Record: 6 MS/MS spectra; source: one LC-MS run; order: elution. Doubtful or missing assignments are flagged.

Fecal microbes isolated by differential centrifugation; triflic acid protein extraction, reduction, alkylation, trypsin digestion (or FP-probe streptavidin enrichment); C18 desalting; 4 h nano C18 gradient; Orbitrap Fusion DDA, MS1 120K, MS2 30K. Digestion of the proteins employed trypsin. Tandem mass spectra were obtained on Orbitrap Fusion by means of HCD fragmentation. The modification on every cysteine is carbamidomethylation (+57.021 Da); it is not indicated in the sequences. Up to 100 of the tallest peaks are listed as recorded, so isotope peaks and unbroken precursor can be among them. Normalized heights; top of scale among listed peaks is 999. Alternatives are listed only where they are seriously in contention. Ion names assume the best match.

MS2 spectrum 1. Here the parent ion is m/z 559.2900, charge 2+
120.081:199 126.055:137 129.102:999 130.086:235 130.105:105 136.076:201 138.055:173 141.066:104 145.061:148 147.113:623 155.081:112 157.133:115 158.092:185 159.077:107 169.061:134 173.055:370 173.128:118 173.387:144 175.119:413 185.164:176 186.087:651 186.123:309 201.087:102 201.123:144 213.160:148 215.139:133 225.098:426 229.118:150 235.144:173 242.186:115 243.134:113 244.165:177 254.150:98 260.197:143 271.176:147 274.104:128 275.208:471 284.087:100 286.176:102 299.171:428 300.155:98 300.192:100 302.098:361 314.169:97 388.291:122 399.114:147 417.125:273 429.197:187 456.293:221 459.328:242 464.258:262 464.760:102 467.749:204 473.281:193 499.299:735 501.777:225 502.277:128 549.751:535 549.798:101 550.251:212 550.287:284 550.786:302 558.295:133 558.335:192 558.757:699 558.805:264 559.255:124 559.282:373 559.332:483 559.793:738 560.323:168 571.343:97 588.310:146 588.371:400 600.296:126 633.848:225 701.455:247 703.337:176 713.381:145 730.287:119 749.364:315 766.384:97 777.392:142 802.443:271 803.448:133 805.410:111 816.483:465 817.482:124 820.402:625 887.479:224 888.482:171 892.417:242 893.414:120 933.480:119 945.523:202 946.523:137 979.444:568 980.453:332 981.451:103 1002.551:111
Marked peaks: none made
Rank 1: none found

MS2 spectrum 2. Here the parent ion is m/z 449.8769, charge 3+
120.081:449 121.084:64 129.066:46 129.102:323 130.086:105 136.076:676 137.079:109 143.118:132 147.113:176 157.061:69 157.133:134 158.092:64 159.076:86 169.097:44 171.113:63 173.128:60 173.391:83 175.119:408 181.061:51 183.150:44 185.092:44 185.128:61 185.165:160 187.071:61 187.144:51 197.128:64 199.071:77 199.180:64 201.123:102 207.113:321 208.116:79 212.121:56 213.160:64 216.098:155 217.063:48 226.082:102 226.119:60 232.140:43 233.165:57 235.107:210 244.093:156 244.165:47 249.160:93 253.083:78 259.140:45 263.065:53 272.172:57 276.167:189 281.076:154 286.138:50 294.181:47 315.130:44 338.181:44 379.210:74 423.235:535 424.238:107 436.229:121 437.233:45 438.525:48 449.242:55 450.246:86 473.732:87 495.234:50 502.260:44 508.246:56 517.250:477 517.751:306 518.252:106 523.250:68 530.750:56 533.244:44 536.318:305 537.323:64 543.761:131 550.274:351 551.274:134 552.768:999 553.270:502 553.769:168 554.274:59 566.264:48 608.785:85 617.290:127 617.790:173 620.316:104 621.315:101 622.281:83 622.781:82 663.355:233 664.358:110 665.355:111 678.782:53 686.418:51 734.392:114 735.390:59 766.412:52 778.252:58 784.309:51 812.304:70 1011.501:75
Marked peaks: none made
Rank 1: unassigned

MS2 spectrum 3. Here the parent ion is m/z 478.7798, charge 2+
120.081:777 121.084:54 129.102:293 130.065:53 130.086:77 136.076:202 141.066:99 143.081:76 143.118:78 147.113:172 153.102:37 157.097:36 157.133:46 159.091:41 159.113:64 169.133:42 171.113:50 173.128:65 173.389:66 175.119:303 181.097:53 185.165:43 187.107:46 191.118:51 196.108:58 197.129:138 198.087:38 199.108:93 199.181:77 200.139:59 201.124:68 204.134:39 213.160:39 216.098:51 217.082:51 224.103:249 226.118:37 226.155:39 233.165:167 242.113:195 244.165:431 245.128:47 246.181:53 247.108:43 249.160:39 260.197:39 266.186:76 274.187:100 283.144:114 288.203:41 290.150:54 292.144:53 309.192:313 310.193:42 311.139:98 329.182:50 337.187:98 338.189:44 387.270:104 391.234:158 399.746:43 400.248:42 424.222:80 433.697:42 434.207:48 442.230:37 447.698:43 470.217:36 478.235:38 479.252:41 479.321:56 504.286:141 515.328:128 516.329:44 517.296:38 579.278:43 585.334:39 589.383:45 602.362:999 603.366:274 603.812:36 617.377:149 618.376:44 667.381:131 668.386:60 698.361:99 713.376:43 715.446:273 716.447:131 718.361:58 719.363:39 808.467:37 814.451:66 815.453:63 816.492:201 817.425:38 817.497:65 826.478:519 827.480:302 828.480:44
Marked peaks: 175.119 (y(1)), 274.187 (y(2)), 387.270 (y(3)), 515.328 (y(4)), 602.362 (y(5)), 715.446 (y(6)), 816.492 (y(7)), 141.066 (b(1)), 242.113 (b(2)), 442.230 (b(4)), 585.334 (y(5)-NH3), 399.746 (y(7)-H2O^2), 224.103 (b(2)-H2O), 337.187 (b(3)-H2O), 424.222 (b(4)-H2O), 329.182 (internal ISQ), 338.189 (b(3)-H2O M+1), 400.248 (y(7)-H2O^2 M+1), 516.329 (y(4) M+1), 603.366 (y(5) M+1), 716.447 (y(6) M+1), 817.497 (y(7) M+1)
Rank 1: [Carbamyl]-PTISQLVR (85%)
Precursor mass error: -0.0 ppm
Share of listed intensity explained: 33%
Backbone bonds with an ion: 7 of 7
Stretches of unproven order: none

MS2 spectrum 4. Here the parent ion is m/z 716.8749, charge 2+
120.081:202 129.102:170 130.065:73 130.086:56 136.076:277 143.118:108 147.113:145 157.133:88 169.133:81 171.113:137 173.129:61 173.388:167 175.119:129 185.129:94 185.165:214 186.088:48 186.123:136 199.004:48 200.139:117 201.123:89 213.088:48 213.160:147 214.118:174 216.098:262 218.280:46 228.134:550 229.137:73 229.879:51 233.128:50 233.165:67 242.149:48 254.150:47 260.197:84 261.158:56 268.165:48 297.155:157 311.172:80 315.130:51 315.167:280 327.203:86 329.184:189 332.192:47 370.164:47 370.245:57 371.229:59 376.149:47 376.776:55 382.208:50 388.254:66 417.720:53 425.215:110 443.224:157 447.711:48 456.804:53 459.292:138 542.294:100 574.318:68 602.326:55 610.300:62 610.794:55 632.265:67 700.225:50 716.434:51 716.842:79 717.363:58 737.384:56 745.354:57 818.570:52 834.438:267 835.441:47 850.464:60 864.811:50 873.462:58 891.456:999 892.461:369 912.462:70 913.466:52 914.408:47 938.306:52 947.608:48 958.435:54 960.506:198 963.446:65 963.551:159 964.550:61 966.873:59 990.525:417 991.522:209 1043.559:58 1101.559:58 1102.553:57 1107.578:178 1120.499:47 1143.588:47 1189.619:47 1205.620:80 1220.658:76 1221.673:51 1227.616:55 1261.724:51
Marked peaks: 147.113 (y(1)), 260.197 (y(2)), 388.254 (y(3)), 459.292 (y(4)), 574.318 (y(5)), 737.384 (y(6)), 834.438 (y(7)), 417.720 (y(7)^2), 891.456 (y(8)), 990.525 (y(9)), 1205.620 (y(11)), 228.134 (b(2)), 315.167 (b(3)), 443.224 (b(4)), 542.294 (b(5)), 129.102 (y(1)-H2O), 130.086 (y(1)-NH3), 370.245 (y(3)-H2O), 371.229 (y(3)-NH3), 1101.559 (y(10)-NH3), 297.155 (b(3)-H2O), 425.215 (b(4)-H2O), 200.139 (a(2)), 173.129 (internal LS-CO), 201.123 (internal LS), 216.098 (internal SQ), 242.149 (internal QL), 254.150 (internal VGP), 311.172 (internal LSQ-H2O), 315.130 (internal DAQ), 329.184 (internal LSQ), 376.149 (internal PYD), 382.208 (internal QVGP), 136.076 (Y immonium), 229.137 (b(2) M+1), 835.441 (y(7) M+1), 892.461 (y(8) M+1), 991.522 (y(9) M+1), 1102.553 (y(10)-NH3 M+1)
Rank 1: [Carbamyl]-ALSQVGPYDAQLK (85%)
Precursor mass error: -0.4 ppm
Share of listed intensity explained: 57%
Backbone bonds with an ion: 11 of 12
Stretches of unproven order: A1-L2

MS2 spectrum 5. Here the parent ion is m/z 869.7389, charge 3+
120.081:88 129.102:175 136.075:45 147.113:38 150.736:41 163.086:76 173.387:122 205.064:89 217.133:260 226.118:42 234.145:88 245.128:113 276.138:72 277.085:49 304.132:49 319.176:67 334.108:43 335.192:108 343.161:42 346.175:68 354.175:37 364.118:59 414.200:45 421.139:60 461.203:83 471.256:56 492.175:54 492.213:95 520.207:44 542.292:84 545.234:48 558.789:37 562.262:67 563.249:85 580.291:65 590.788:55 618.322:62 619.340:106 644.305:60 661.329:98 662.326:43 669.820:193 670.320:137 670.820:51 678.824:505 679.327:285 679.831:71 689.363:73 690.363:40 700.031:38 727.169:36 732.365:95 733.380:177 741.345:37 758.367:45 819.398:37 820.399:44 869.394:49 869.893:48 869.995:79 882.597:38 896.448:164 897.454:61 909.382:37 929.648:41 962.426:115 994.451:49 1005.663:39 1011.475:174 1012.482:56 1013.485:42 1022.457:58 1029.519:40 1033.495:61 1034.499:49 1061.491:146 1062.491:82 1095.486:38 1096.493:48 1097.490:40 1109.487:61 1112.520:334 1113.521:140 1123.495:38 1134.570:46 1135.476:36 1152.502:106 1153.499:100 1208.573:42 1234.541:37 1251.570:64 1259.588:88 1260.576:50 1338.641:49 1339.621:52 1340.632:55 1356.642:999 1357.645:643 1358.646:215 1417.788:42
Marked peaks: none made
Rank 1: unidentified

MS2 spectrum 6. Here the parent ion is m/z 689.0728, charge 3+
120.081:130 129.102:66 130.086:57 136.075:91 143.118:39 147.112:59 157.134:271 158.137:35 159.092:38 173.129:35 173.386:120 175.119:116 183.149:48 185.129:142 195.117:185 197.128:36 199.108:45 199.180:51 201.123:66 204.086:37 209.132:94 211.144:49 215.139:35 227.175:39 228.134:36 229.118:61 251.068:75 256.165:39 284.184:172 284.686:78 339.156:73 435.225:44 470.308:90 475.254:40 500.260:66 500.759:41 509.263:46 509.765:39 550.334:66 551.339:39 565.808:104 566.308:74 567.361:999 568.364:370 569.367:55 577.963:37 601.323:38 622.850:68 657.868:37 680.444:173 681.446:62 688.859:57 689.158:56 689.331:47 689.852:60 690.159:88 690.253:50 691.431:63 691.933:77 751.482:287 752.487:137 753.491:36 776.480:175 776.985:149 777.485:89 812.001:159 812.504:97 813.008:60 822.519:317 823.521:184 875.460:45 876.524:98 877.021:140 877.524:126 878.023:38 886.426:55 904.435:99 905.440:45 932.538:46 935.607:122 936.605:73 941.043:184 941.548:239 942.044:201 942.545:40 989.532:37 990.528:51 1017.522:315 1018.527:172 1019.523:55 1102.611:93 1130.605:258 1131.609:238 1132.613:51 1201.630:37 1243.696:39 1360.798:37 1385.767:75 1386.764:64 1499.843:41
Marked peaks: none made
Rank 1: unassigned